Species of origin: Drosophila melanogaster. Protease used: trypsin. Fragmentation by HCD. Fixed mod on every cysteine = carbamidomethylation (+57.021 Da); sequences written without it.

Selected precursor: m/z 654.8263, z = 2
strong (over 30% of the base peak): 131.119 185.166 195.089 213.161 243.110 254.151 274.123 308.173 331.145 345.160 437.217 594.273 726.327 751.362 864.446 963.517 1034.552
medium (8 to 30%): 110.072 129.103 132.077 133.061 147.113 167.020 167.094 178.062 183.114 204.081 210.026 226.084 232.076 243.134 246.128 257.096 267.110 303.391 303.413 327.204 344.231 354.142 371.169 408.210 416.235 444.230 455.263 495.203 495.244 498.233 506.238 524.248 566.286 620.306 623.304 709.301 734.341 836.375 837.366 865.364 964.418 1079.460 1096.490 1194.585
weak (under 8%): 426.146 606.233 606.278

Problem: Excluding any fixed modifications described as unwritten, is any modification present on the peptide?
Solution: No modification to report.

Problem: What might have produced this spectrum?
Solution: LVNQQPMHEVN
Reliability: near certain, 99%

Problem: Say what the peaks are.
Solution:
  133.061 y(1)
  498.233 y(4)
  726.327 y(6)
  1096.490 y(9)
  213.161 b(2)
  327.204 b(3)
  455.263 b(4)
  709.301 y(6)-17
  836.375 y(7)-18
  837.366 y(7)-17
  1079.460 y(9)-17
  185.166 a(2)
  371.169 int NQQ
  495.203 int PMHE
  594.273 int PMHEV
  110.072 imm(H)

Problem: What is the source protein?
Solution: FAD-dependent oxidoreductase domain-containing protein 1 (CG3270, A8WHM4), residues 428 to 438; the same sequence is also encoded elsewhere (other genes: 1).